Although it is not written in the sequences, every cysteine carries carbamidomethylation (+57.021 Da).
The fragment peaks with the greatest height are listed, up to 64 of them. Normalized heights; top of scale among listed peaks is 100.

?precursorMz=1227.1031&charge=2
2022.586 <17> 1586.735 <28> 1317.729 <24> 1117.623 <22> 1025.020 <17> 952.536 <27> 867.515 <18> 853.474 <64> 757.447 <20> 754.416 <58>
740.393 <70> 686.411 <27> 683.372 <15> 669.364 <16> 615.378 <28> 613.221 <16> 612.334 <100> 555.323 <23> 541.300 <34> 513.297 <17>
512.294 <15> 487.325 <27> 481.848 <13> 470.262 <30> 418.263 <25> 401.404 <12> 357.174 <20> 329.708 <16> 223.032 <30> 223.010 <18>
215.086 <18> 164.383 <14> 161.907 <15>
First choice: MTATGSGENSTVAEHLIAQHSAIK
Certainty: fairly high
Chemical formula: C102H169N31O37S
Calculated mass: 2452.2016 Da
Backbone bonds with an ion: 7 of 23
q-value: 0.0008
Protein: COP9 signalosome complex subunit 6 (Cops6, O88545)
Location: 203-226
Taxon: Mus musculus
Residues the ladder does not order: M1-T4, G5-V12, A13-L16, S21-K24
Fragment annotation: 215.086 (b2-18), 418.263 (y4), 555.323 (y5), 683.372 (y6), 754.416 (y7), 867.515 (y8), 1025.020 (y20^2+), 1317.729 (y12), 1586.735 (b16)

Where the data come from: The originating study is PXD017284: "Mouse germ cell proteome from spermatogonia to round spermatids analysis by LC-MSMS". Species: Mus musculus. Experimental condition: material: male germ cells; fraction: fraction 3. Proteolysis was carried out with trypsin. Which instrument and fragmentation? Q Exactive HF and HCD.